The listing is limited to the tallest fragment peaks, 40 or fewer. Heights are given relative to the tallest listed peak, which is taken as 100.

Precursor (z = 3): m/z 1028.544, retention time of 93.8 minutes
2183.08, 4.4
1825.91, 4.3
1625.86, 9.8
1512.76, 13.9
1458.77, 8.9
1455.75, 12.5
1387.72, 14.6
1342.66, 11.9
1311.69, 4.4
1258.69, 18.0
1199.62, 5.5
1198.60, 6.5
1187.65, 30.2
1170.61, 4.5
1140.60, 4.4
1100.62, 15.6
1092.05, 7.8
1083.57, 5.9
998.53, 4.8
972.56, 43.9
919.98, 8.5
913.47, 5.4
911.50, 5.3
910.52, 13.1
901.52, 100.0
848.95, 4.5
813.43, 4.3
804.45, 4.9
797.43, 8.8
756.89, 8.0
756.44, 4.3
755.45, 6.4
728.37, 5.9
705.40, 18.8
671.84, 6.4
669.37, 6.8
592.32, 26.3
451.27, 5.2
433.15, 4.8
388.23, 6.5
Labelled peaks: y3 +NVR = 388.23, y5 +GF = 592.32, y6 +I = 705.40, y8 +PV = 901.52, y8++ = 451.27, y9 +A = 972.56, y10 +Q = 1100.62, y11 +S = 1187.65, y12 +A = 1258.69, y13 +E = 1387.72, y14 +A = 1458.77, b6 = 669.37, b8 +GA = 797.43, b9 +I = 910.52, b11 +TE = 1140.60, b13 +SD = 1342.66, b13++ = 671.84, b14 +I = 1455.75, b14++ = 728.37, b15 +G = 1512.76, b15++ = 756.89, b16 +L = 1625.86, b16++ = 813.43, b17++ +A = 848.95, b18 +E = 1825.91, b18++ = 913.47, b22 = 2183.08, b22++ = 1092.05, y11-NH3 = 1170.61, y18-H2O++ = 919.98, y24-NH3++ = 1199.62, TESD internal = 433.15
Possible sequences: {"VLHYGVGAITESDIGLAEASQAPVIGFNVR": "firm"}
Modifications: none
Molecular formula: C138H219N37O43
Explained intensity: 91%
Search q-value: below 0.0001
Protein: Translation initiation factor IF-2 (infB, A1B587)
Protein positions: 679-708
Species: Paracoccus denitrificans

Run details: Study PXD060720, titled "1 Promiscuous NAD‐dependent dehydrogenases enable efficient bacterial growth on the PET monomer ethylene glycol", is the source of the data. The specimen is from Paracoccus denitrificans SD1. Recorded for this sample: material: cells. Protein cleavage by trypsin. MS2 spectra: HCD, acquired on Orbitrap Exploris 480.